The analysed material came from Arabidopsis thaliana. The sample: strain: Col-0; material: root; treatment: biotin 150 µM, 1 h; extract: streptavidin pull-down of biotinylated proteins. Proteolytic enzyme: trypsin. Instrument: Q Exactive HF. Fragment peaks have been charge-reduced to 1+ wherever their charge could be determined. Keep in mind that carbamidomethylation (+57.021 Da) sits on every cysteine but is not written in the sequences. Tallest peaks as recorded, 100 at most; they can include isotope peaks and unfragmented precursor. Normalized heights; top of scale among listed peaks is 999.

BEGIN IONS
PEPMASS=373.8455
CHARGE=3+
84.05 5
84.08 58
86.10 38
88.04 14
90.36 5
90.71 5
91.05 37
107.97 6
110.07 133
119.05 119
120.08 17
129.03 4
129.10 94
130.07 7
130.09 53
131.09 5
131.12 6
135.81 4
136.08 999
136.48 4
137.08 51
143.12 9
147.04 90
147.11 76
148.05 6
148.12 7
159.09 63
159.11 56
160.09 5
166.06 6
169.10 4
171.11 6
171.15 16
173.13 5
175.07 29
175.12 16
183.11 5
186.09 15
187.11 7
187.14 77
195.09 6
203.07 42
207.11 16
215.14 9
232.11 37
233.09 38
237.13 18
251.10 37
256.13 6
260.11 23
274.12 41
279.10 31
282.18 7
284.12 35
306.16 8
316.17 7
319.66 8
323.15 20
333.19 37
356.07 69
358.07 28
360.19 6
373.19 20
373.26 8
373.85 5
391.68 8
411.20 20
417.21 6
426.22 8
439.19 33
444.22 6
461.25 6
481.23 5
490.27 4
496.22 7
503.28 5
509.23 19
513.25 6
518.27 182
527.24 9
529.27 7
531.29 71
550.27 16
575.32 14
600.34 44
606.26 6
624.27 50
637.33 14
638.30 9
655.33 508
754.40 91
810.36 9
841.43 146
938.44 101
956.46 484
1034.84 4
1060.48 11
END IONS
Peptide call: YDSVHGQWK
Match confidence: firm, 99%
Modifications: none; Molecular formula: C51H70N14O15; Calculated monoisotopic mass: 1118.5145 Da; Precursor mass error: +0.1 ppm; Bond coverage: 8 of 8
Peak assignments:
mz,ion
84.05,immonium Q-NH3
84.08,immonium K-NH3
88.04,immonium D
110.07,immonium H
129.10,y1-H2O
130.09,y1-NH3
131.09,y1-NH3 iso1
136.08,immonium Y
137.08,immonium Y iso1
147.11,y1
148.12,y1 iso1
159.09,immonium W
159.11,SV-CO internal
160.09,immonium W iso1
169.10,SV-H2O internal
175.07,DS-CO internal
186.09,GQ internal
187.11,SV internal
195.09,HG internal
203.07,DS internal
237.13,VH internal
251.10,a2
279.10,b2
316.17,y2-NH3
319.66,y5-NH3 2+
323.15,HGQ internal
333.19,y2
373.85,parent 3+
439.19,DSVH internal
444.22,y3-NH3
461.25,y3
518.27,y4
638.30,y5-NH3
655.33,y5
754.40,y6
841.43,y7
938.44,y8-H2O
956.46,y8